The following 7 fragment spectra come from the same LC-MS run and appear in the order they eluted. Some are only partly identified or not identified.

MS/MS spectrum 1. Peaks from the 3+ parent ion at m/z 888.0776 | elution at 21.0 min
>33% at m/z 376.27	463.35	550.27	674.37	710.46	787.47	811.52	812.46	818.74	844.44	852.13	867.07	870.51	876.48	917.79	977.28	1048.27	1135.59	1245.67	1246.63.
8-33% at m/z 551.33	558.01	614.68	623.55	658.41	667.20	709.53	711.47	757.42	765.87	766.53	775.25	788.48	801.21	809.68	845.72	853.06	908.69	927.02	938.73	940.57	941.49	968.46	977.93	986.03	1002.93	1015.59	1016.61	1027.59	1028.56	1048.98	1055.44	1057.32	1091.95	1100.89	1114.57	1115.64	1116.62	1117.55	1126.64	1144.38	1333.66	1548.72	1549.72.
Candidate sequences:
1. (tmt)-N(deam)SNQLGGNTESSESSETC(cam)SSK(tmt) (confidence 45%)
2. (tmt)-NSN(deam)QLGGNTESSESSETC(cam)SSK(tmt) (confidence 35%)
3. (tmt)-NSNQ(deam)LGGNTESSESSETC(cam)SSK(tmt) (confidence 15%)
Protein match: CCR4-NOT transcription complex subunit 10 (CNOT10, Q9H9A5)
Measured neutral mass: 2661.211 Da
Annotation for the first candidate: 811.52 y5+, 550.27 y3+, 977.28 b17++, 710.46 y4+ or b12++, 787.47 b5+, 463.35 y2+, 376.27 y1+, 1245.67 b10+, 1246.63 b10+ 13C, 674.37 b4+, 818.74 b14++, 844.44 b6+, 812.46 y5+ 13C, 1100.89 b19++, 1144.38 b20++, 1114.57 y8+, 938.73 y16++, 788.48 b5+ 13C, 940.57 y6+, 1027.59 y7+, 1015.59 b8+, 551.33 y3+ 13C, 667.20 b11++, 1028.56 y7+ 13C, 1549.72 b13+ 13C, 709.53 y11++, 1548.72 b13+, 1115.64 y8+ 13C, 558.01 y8++, 775.25 b13++, 623.55 b10++, 941.49 y6+ 13C, 809.68 b14-H2O++, 1057.32 b18++, 1016.61 b8+ 13C, 986.03 y17-H2O++

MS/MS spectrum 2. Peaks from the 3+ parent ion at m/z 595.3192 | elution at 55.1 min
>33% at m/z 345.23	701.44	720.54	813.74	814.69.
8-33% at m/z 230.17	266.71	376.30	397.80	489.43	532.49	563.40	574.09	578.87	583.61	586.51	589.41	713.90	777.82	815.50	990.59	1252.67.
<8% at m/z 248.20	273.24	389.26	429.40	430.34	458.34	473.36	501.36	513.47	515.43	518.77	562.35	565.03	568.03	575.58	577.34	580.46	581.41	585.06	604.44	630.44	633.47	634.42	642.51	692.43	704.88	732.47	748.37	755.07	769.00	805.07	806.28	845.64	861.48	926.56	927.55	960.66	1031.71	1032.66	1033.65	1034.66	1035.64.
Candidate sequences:
1. (tmt)-N(deam)GVC(cam)SLEFDRK(tmt) (confidence 98%)
Mass error: +1.0 ppm
Bond coverage: 8 of 10
Protein match: Dynein axonemal assembly factor 10 (DNAAF10, Q96MX6)
Measured neutral mass: 1782.936 Da
Residues whose order the peaks leave open: G2-V3, F8-D9
Annotation: 720.54 y10++, 345.23 b1+, 266.71 y2++, 589.41 parent-H2O+++, 376.30 y1+, 397.80 y4++, 1252.67 b9+, 990.59 b7+, 532.49 y2+, 748.37 b5+, 704.88 b10++, 630.44 y3-NH3+, 562.35 y7++, 473.36 a3+, 501.36 b3+, 861.48 b6+, 515.43 y2-NH3+, 642.51 y8++

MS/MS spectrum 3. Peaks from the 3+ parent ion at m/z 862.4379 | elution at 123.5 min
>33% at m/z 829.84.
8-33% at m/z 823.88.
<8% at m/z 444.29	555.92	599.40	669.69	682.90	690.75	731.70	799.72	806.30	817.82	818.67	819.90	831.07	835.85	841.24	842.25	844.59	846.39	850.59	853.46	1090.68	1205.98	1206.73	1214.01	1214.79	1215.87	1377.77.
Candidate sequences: unknown
Measured neutral mass: 2584.292 Da

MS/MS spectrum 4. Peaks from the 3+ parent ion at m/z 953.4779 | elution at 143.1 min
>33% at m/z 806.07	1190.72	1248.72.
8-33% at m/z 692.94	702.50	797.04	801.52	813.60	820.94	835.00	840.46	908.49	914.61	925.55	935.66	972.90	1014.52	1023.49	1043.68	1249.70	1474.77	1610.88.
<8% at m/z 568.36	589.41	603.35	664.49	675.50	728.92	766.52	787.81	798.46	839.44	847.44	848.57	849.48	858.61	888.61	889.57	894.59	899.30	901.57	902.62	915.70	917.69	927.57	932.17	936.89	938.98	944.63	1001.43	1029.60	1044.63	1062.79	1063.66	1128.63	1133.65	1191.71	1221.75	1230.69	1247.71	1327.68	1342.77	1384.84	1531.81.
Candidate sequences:
1. (tmt)-SGNTLVSSSADPEGHFETPIWIER (confidence 99%)
Mass error: +1.2 ppm
Bond coverage: 16 of 23
Protein match: Neutral alpha-glucosidase AB (GANAB, Q14697)
Measured neutral mass: 2857.412 Da
Residues whose order the peaks leave open: S1-T4, P12-E13, P19-I20, I22-E23
Annotation: 806.07 y13++, 1248.72 b11+, 1190.72 y9+, 813.60 y6+, 1043.68 y8+, 914.61 y7+, 835.00 b15++, 801.52 b6+, 972.90 b17++, 692.94 y11++, 797.04 y13-H2O++, 908.49 b16++, 1610.88 y13+, 1249.70 b11+ 13C, 702.50 b5+, 1474.77 b13+, 1014.52 b18-H2O++, 1023.49 b18++, 603.35 y4+, 888.61 b7+, 1128.63 b20++, 1342.77 b23++, 1230.69 b11-H2O+, 1531.81 b14+, 1384.84 y11+, 1221.75 b21++, 1062.79 b9+, 1191.71 y9+ 13C, 1133.65 b10+, 1029.60 y18++, 589.41 b4+, 728.92 b13-H2O++, 915.70 y7+ 13C, 766.52 b14++, 889.57 b7+ 13C, 1063.66 b9+ 13C

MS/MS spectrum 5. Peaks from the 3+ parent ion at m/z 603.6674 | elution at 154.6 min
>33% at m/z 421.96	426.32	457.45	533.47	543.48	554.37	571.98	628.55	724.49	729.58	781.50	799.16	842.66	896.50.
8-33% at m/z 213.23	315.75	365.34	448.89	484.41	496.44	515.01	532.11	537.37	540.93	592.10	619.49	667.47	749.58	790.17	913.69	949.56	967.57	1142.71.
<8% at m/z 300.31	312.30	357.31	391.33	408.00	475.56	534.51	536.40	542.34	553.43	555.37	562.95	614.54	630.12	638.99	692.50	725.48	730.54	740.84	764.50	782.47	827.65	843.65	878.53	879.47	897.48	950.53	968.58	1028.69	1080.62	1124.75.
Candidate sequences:
1. (tmt)-FGVPVIADGGIQNVGH (confidence 99%)
Mass error: +1.1 ppm
Bond coverage: 13 of 15
Protein match: Inosine-5'-monophosphate dehydrogenase 2 (IMPDH2, P12268)
Measured neutral mass: 1807.980 Da
Residues whose order the peaks leave open: F1-V3
Annotation: 729.58 b5+, 421.96 b6++, 571.98 b10++, 554.37 y5+, 628.55 b11++, 457.45 b7++, 799.16 b14++, 781.50 y8+, 533.47 b3+, 896.50 y9+, 842.66 b6+, 543.48 b9++, 426.32 y4+, 724.49 y7+, 967.57 y10+, 484.41 y10++, 540.93 y11++, 667.47 y6+, 537.37 y5-NH3+, 749.58 b13++, 1142.71 b10+, 315.75 b4++, 365.34 b5++, 913.69 b7+, 532.11 y11-H2O++, 790.17 b14-H2O++, 515.01 b8++, 619.49 b11-H2O++, 448.89 y9++, 949.56 y10-H2O+, 213.23 y2+, 730.54 b5+ 13C, 878.53 y9-H2O+, 312.30 y3+, 555.37 y5+ 13C, 1028.69 b8+, 897.48 y9+ 13C, 391.33 y8++, 782.47 y8+ 13C, 638.99 y13++, 536.40 y5-H2O+, 562.95 b10-H2O++, 827.65 b15++, 1124.75 b10-H2O+, 692.50 b12++, 843.65 b6+ 13C, 1080.62 y11+, 725.48 y7+ 13C, 968.58 y10+ 13C, 764.50 y8-NH3+

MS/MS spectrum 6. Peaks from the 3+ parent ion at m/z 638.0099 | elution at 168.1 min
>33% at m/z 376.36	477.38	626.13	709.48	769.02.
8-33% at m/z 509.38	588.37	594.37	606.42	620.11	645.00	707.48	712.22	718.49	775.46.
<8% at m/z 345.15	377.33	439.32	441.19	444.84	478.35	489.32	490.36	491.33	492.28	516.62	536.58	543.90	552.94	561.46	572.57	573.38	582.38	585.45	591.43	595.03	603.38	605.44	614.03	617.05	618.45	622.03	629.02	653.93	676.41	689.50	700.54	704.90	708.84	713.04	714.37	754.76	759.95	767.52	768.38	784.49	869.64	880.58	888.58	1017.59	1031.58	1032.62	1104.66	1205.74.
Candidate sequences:
1. (tmt)-MWEVLESTTQ(deam)TK(tmt) (confidence 99%)
Mass error: +0.7 ppm
Bond coverage: 9 of 11
Protein match: Spectrin beta chain, non-erythrocytic 1 (SPTBN1, Q01082)
Measured neutral mass: 1911.008 Da
Residues whose order the peaks leave open: M1-E3
Annotation: 709.48 b10-H2O++, 769.02 b11++, 477.38 y2+, 376.36 y1+, 594.37 b8-H2O++, 645.00 b9-H2O++, 606.42 y3+, 509.38 b6++, 718.49 b10++, 707.48 y4+, 588.37 y3-H2O+, 775.46 b4+, 689.50 y4-H2O+, 1017.59 b6+, 888.58 b5+, 552.94 b7++, 603.38 b8++, 543.90 b7-H2O++, 676.41 b3+, 377.33 y1+ 13C, 759.95 b11-H2O++, 653.93 b9++, 1104.66 b7+, 1205.74 b8+, 478.35 y2+ 13C

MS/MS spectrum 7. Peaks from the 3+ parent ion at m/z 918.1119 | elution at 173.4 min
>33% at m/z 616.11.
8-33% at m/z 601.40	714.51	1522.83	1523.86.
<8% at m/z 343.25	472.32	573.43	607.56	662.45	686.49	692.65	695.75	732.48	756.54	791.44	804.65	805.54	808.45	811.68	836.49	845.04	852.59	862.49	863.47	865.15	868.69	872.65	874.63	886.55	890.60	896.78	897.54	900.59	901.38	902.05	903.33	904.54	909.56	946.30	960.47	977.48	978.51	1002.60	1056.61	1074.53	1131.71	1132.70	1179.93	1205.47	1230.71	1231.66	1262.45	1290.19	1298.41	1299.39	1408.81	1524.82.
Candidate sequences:
1. (tmt)-GGPPFAFVEFEDPRDAED(-h2o)AVYGR (confidence 70%)
2. (tmt)-GGPPFAFVEFEDPRDAE(-h2o)DAVYGR (confidence 10%)
Measured neutral mass: 2751.314 Da
Annotation for the first candidate: 616.11 y11++, 1522.83 b12+, 862.49 y8+, 811.68 y14++, 977.48 y9+, 946.30 b15++, 1131.71 b9+, 1179.93 b20++, 863.47 y8+ 13C, 1230.71 y11+, 978.51 y9+ 13C, 1231.66 y11+ 13C

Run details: The biological material was derived from Homo sapiens. The proteins underwent trypsin digestion. The peptide ions were fragmented by CID; the mass spectrometer was Orbitrap Fusion Lumos. Low-resolution MS/MS; allow 0.5 m/z on fragment masses.